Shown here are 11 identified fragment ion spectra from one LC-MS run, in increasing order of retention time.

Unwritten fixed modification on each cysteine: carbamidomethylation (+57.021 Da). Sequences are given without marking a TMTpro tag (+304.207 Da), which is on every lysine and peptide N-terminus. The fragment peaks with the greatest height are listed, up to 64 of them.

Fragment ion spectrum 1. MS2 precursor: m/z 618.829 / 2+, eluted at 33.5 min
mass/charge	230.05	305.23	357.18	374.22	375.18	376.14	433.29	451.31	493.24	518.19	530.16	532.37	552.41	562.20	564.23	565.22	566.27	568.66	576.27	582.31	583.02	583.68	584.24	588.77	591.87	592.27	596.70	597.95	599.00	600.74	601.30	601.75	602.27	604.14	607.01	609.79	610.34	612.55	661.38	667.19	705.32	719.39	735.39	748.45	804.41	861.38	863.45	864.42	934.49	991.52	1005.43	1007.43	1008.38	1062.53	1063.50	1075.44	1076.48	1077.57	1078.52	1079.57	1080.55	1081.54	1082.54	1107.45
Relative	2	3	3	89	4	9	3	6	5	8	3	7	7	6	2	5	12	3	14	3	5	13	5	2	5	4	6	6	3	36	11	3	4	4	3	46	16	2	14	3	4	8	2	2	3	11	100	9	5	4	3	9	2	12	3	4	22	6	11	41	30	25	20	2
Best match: AGVESDAGAR - 99%
Matched intensity: 47%
Taxon: Streptomyces formicae
Measured neutral mass: 1235.643 Da
Order not shown by the fragments: none
Interpreted peaks: y4 at 374.22 | y6 at 576.27 | y7 at 705.32 | y8 at 804.41 | y9 at 861.38 | b1 at 376.14 | b2 at 433.29 | b3 at 532.37 | b4 at 661.38 | b5 at 748.45 | b6 at 863.45 | b7 at 934.49 | b8 at 991.52 | b9 at 1062.53 | y4-NH3 at 357.18 | parent-H2O²⁺ at 609.79 | y4 M+1 at 375.18 | b6 M+1 at 864.42 | b9 M+1 at 1063.50

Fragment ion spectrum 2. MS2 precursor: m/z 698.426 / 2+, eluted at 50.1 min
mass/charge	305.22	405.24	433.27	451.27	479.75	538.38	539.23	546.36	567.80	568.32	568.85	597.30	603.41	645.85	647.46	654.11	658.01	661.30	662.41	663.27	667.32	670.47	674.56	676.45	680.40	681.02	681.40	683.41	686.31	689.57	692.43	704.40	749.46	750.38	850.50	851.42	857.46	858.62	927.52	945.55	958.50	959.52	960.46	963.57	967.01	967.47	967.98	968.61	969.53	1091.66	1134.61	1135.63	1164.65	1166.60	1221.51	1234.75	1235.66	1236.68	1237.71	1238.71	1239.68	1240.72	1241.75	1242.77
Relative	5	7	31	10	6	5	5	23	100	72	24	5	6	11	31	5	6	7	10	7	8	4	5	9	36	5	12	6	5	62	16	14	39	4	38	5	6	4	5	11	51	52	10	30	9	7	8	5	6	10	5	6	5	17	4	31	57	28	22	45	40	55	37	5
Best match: QLTGPGSK - 99%
Matched intensity: 28%
Taxon: Streptomyces formicae
Measured neutral mass: 1394.837 Da
Order not shown by the fragments: P5-G6
Interpreted peaks: y1 at 451.27 | y2 at 538.38 | y4 at 692.43 | y5 at 749.46 | y6 at 850.50 | y7 at 963.57 | b1 at 433.27 | b2 at 546.36 | b3 at 647.46 | b4 at 704.40 | b7 at 945.55 | y4-H2O at 674.56 | b7-H2O at 927.52 | a1 at 405.24 | a4 at 676.45 | parent-H2O²⁺ at 689.57 | y5 M+1 at 750.38 | y6 M+1 at 851.42

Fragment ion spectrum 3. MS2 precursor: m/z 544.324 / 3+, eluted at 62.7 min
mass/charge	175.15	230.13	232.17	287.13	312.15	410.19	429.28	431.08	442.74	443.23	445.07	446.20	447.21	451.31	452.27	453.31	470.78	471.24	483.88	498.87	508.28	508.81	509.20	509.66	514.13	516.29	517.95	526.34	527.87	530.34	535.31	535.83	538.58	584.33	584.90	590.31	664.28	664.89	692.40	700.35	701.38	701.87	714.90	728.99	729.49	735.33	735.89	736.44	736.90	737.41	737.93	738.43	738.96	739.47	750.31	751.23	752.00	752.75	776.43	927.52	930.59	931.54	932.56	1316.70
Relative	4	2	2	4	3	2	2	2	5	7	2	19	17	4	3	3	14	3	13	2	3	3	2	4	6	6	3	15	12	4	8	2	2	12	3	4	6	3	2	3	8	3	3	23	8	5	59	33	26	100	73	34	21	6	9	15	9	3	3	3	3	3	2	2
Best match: FKGIICER - 90%
Matched intensity: 12%
Taxon: Streptomyces formicae
Measured neutral mass: 1629.950 Da
Order not shown by the fragments: K2-I4, C6-E7
Interpreted peaks: y1 at 175.15 | y7²⁺ at 590.31 | b4²⁺ at 527.87 | b5²⁺ at 584.33 | b7²⁺ at 728.99 | y2-NH3 at 287.13 | y3-H2O at 446.20

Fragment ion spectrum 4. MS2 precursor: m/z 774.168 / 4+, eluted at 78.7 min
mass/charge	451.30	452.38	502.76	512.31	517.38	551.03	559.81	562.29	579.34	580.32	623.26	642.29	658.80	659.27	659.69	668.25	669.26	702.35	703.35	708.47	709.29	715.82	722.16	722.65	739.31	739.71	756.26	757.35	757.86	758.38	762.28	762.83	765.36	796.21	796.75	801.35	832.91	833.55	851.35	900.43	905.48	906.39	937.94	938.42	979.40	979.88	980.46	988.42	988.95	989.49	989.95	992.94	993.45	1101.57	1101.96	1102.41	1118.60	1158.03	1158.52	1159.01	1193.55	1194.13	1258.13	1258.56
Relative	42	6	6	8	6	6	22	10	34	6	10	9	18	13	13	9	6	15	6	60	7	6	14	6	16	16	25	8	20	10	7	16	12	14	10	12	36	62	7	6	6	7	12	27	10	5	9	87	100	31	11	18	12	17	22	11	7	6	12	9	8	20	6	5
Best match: WDGDLGRPTAYQPLTPEIAEQK - 90%
Matched intensity: 35%
Taxon: Streptomyces formicae
Measured neutral mass: 3092.643 Da
Order not shown by the fragments: W1-D4, L5-Q12, P13-T15, P16-I18
Interpreted peaks: y1 at 451.30 | y2 at 579.34 | y3 at 708.47 | y7 at 1118.60 | y7²⁺ at 559.81 | y18²⁺ at 1159.01 | b12²⁺ at 832.91 | b15²⁺ at 988.95 | b18²⁺ at 1158.03 | b19²⁺ at 1193.55 | b20²⁺ at 1258.13 | y2-NH3 at 562.29 | b17²⁺ or y7-NH3 at 1101.57 | y1 M+1 at 452.38 | y2 M+1 at 580.32 | y3 M+1 at 709.29

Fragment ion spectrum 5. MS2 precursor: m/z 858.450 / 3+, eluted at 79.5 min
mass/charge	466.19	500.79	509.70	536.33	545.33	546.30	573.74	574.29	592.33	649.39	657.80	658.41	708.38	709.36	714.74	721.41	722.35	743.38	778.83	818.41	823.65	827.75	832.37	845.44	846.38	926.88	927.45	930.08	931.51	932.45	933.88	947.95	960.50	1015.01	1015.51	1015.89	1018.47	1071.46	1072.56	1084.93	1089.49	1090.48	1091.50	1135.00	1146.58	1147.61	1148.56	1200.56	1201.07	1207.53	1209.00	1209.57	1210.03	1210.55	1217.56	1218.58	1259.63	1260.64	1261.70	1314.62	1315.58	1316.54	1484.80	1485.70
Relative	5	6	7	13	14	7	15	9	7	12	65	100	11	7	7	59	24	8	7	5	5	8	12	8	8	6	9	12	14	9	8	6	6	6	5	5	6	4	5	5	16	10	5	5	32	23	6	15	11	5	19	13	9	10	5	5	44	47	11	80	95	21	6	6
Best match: TWEPLSAGLPQEDHYGTVLR - 99%
Matched intensity: 47%
Taxon: Streptomyces formicae
Measured neutral mass: 2572.328 Da
Order not shown by the fragments: T1-W2, A7-G8, G16-R20
Interpreted peaks: y5 at 545.33 | y6 at 708.38 | y7 at 845.44 | y8 at 960.50 | y9 at 1089.49 | y10 at 1217.56 | y11 at 1314.62 | y11²⁺ at 657.80 | y17²⁺ at 927.45 | b2 at 592.33 | b3 at 721.41 | b4 at 818.41 | b5 at 931.51 | b6 at 1018.47 | b8 at 1146.58 | b9 at 1259.63 | b15²⁺ at 1015.01 | b2-H2O at 574.29 | y13²⁺ or b11²⁺ at 743.38 | b19²⁺ or y10-NH3 at 1200.56 | b3 M+1 at 722.35 | b5 M+1 at 932.45 | y9 M+1 at 1090.48 | b8 M+1 at 1147.61

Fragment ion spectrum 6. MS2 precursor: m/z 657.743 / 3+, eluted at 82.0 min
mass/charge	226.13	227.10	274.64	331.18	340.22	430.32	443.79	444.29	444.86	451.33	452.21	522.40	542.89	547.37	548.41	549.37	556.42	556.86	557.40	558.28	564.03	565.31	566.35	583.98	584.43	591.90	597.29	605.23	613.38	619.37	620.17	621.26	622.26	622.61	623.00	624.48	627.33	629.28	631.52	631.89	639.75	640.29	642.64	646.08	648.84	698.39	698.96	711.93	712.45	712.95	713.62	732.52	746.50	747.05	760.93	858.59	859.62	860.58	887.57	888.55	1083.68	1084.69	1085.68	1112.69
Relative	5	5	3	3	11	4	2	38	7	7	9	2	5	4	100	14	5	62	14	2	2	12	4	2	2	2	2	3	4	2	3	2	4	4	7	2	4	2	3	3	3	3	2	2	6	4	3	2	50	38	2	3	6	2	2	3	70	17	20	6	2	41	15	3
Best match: IVTQLPQPEIPK - 99%
Matched intensity: 68%
Taxon: Streptomyces formicae
Measured neutral mass: 1970.207 Da
Order not shown by the fragments: I1-Q4, P6-Q7, P8-I10
Interpreted peaks: y1 at 451.33 | y2 at 548.41 | y5 at 887.57 | y5²⁺ at 444.29 | y7 at 1112.69 | y7²⁺ at 556.86 | y8²⁺ at 613.38 | b4 at 746.50 | b5 at 859.62 | b7 at 1084.69 | b7²⁺ at 542.89 | b10²⁺ at 712.45 | b11²⁺ at 760.93 | y2 M+1 at 549.37 | b5 M+1 at 860.58 | y5 M+1 at 888.55 | b7 M+1 at 1085.68

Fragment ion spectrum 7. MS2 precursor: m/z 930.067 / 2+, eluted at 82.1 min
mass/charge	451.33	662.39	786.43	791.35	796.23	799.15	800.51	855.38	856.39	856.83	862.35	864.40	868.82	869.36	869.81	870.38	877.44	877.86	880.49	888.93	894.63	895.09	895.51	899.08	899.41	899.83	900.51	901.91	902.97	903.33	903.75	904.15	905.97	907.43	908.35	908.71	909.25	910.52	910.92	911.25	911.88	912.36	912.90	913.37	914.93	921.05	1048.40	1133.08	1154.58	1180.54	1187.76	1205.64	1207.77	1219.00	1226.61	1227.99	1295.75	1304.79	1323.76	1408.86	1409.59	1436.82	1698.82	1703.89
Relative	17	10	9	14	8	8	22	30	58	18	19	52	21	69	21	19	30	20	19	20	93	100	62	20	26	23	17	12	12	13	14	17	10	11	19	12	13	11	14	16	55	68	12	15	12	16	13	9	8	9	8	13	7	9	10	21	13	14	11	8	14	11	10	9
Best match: HIVAQVIDDIK - 90%
Matched intensity: 9%
Taxon: Streptomyces formicae
Measured neutral mass: 1858.119 Da
Order not shown by the fragments: H1-I2, A4-V6, I7-D8
Interpreted peaks: y1 at 451.33 | y5 at 907.43 | y8 at 1205.64 | y9 at 1304.79 | b8 at 1180.54 | b9 at 1295.75 | b10 at 1408.86 | y3-NH3 at 662.39 | y8-H2O at 1187.76 | parent-H2O²⁺ at 921.05

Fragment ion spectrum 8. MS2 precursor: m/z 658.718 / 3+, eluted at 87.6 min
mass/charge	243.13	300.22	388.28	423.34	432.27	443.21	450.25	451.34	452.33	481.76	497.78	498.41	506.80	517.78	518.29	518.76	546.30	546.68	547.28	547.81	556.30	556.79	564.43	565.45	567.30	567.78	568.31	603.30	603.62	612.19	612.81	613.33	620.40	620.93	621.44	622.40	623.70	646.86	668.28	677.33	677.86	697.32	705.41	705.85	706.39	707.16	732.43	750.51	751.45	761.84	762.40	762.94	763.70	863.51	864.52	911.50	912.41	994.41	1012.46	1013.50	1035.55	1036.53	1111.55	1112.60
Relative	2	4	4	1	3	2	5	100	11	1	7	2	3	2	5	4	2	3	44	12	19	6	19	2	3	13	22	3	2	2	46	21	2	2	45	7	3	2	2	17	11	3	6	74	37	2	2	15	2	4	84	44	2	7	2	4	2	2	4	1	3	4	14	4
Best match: SFGTDVTVIEGLK - 99%
Matched intensity: 72%
Taxon: Streptomyces formicae
Measured neutral mass: 1973.132 Da
Order not shown by the fragments: S1-T4, D5-V6
Interpreted peaks: y1 at 451.34 | y2 at 564.43 | y3 at 621.44 | y4 at 750.51 | y5 at 863.51 | y5²⁺ at 432.27 | b4 at 697.32 | b6 at 911.50 | b7 at 1012.46 | b7²⁺ at 506.80 | b8 at 1111.55 | b8²⁺ at 556.30 | b9²⁺ at 612.81 | b10²⁺ at 677.33 | b11²⁺ at 705.85 | b12²⁺ at 762.40 | y4-H2O at 732.43 | b7-H2O²⁺ at 497.78 | b8-H2O²⁺ at 547.28 | a3 at 568.31 | y1 M+1 at 452.33 | y2 M+1 at 565.45 | y3 M+1 at 622.40 | y4 M+1 at 751.45 | y5 M+1 at 864.52 | b6 M+1 at 912.41 | b7 M+1 at 1013.50 | b8 M+1 at 1112.60

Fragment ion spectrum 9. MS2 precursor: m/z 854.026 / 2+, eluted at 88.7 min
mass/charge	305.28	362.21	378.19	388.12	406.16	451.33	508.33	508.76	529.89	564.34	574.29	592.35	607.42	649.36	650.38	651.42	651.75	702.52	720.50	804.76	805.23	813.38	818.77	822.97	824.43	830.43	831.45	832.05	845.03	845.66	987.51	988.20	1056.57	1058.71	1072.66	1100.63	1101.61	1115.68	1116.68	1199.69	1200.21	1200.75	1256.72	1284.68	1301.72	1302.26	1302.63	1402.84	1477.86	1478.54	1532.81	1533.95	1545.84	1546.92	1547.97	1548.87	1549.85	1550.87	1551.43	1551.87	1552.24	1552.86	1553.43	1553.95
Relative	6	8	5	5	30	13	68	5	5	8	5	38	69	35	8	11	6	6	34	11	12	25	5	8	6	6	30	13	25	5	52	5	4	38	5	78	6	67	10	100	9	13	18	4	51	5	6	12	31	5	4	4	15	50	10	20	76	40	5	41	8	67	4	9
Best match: TWGPLQIVGK - 99%
Matched intensity: 60%
Taxon: Streptomyces formicae
Measured neutral mass: 1706.037 Da
Order not shown by the fragments: P4-Q6
Interpreted peaks: y1 at 451.33 | y2 at 508.33 | y3 at 607.42 | y4 at 720.50 | y7 at 1058.71 | y7²⁺ at 529.89 | y8 at 1115.68 | y9 at 1301.72 | y9²⁺ at 651.42 | b1 at 406.16 | b2 at 592.35 | b3 at 649.36 | b6 at 987.51 | b7 at 1100.63 | b8 at 1199.69 | b9 at 1256.72 | y4-H2O at 702.52 | y5-H2O at 830.43 | y9-NH3 at 1284.68 | b2-H2O at 574.29 | a1 at 378.19 | a2 at 564.34 | a7 at 1072.66 | a5 or y5-NH3 at 831.45 | parent-H2O²⁺ at 845.03 | b3 M+1 at 650.38 | b7 M+1 at 1101.61 | y8 M+1 at 1116.68

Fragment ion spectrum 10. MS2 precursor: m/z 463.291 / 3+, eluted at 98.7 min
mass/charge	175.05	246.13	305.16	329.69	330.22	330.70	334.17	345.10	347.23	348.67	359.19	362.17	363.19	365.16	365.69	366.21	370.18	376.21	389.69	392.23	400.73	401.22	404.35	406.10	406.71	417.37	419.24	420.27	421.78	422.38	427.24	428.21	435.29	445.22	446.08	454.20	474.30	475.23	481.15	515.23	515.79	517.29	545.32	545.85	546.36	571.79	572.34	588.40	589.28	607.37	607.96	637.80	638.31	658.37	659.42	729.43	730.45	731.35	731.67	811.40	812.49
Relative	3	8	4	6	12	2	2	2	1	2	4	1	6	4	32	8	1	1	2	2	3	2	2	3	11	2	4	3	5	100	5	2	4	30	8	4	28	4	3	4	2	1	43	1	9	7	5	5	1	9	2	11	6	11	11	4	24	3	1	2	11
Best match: LVAAALADLAR - 99%
Matched intensity: 55%
Taxon: Streptomyces formicae
Measured neutral mass: 1386.851 Da
Order not shown by the fragments: L1-A3
Interpreted peaks: y1 at 175.05 | y2 at 246.13 | y3 at 359.19 | y4 at 474.30 | y5 at 545.32 | y6 at 658.37 | y6²⁺ at 329.69 | y7 at 729.43 | y7²⁺ at 365.16 | y8²⁺ at 400.73 | b3 at 588.40 | b4 at 659.42 | b5 at 730.45 | b6²⁺ at 422.38 | b10²⁺ at 607.37 | y4 M+1 at 475.23 | b3 M+1 at 589.28 | b5 M+1 at 731.35

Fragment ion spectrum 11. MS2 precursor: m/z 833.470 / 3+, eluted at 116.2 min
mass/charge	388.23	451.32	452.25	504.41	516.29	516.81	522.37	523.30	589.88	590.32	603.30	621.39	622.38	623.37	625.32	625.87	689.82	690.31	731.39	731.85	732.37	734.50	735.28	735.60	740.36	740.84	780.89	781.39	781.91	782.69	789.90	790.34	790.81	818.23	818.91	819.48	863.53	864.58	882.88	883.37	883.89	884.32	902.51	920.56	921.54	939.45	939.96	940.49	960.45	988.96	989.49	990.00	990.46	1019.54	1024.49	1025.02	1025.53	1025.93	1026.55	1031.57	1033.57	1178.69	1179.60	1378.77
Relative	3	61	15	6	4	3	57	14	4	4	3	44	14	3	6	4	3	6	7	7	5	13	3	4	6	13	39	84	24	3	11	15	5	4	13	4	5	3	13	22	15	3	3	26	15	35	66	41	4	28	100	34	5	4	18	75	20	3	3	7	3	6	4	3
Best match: DADAVLAAFAETVGEIVAK - 99%
Matched intensity: 61%
Taxon: Streptomyces formicae
Measured neutral mass: 2497.388 Da
Order not shown by the fragments: D1-A7, A10-E11
Interpreted peaks: y1 at 451.32 | y2 at 522.37 | y3 at 621.39 | y4 at 734.50 | y5 at 863.53 | y6 at 920.56 | y7 at 1019.54 | b7 at 960.45 | b8 at 1031.57 | b9 at 1178.69 | b9²⁺ at 589.88 | b11 at 1378.77 | b11²⁺ at 689.82 | b12²⁺ at 740.84 | b13²⁺ at 790.34 | b14²⁺ at 818.91 | b15²⁺ at 883.37 | b16²⁺ at 939.96 | b17²⁺ at 989.49 | b18²⁺ at 1025.02 | y2-H2O at 504.41 | b12-H2O²⁺ at 731.39 | b13-H2O²⁺ at 780.89 | y1 M+1 at 452.25 | y2 M+1 at 523.30 | y3 M+1 at 622.38 | y5 M+1 at 864.58 | y6 M+1 at 921.54 | b9 M+1 at 1179.60

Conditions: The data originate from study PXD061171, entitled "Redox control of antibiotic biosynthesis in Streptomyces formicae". The sample comes from Streptomyces formicae. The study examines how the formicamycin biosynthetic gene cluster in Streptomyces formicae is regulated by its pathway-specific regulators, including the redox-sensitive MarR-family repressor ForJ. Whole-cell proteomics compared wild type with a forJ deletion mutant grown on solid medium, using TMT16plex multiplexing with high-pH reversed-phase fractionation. Experimental condition: material: whole-cell biomass; medium: SFM agar; time: 5 days growth. Digest: trypsin. Fragment spectra were generated by CID and measured on Orbitrap Eclipse. MS2 resolution: low (0.5 m/z tolerance).